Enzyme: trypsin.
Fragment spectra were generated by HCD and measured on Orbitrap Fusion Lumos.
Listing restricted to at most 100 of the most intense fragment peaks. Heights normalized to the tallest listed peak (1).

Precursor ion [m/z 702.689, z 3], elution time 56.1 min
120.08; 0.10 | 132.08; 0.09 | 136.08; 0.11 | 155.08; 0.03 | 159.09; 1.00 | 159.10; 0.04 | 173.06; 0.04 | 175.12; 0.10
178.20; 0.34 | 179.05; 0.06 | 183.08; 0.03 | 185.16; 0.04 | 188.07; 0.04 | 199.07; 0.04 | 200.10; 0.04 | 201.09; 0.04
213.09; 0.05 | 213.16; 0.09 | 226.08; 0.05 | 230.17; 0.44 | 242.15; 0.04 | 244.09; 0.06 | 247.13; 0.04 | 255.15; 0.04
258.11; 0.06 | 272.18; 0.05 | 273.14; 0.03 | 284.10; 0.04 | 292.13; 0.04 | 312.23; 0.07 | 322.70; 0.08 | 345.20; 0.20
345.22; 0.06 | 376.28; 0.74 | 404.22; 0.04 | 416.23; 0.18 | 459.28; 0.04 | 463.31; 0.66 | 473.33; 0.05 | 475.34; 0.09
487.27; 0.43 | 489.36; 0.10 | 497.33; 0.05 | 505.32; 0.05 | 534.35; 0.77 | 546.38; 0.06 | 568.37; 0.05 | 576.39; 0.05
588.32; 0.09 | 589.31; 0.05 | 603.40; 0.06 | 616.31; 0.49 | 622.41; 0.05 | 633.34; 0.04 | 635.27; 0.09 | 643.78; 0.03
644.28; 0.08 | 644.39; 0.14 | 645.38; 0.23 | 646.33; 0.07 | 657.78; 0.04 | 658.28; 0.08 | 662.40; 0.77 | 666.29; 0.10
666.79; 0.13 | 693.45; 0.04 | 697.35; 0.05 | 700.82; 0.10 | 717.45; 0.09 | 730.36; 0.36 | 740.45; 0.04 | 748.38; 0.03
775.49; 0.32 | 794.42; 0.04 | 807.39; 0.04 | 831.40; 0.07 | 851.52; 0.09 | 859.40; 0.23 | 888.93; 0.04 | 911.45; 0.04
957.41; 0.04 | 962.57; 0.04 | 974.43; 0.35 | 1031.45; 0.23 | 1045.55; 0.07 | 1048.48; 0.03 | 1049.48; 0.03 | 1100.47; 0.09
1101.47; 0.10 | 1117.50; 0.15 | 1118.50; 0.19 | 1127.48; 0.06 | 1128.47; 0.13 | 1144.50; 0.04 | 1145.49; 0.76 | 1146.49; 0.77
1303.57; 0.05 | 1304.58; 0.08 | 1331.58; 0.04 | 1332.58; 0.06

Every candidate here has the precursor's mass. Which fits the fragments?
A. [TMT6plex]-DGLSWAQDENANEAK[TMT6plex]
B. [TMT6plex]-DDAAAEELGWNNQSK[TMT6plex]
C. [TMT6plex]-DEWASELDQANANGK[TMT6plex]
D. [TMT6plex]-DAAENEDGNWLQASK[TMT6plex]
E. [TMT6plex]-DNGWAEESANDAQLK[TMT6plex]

Answer: D, [TMT6plex]-DAAENEDGNWLQASK[TMT6plex]. b and y ions that find a matching peak: 2 for A, 4 for B, 2 for C, 15 for D and 6 for E.

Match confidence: 99%
Ion assignments:
159.09: Imm-W
662.40: y4+
1146.49: b9+ isotope
534.35: y3+
1145.49: b9+
376.28: y1+
463.31: y2+
616.31: b4+
230.17: tag ion
487.27: b3+
730.36: b5+
974.43: b7+
775.49: y5+
645.38: y4-NH3+
859.40: b6+
1031.45: b8+
345.20: b1+
1118.50: a9+ isotope
416.23: b2+
1117.50: a9+
644.39: y4-H2O+
1128.47: b9-NH3+
588.32: a4+
322.70: y4-H2O++
1304.58: a10+ isotope
831.40: a6+
244.09: int(EN)
1332.58: b10+ isotope
1127.48: b9-H2O+
226.08: int(EN-H2O)
1303.57: a10+
200.10: int(QA)
459.28: a3+
1331.58: b10+
201.09: int(AE)
173.06: int(DG)
242.15: int(LQ)
183.08: int(AE-H2O)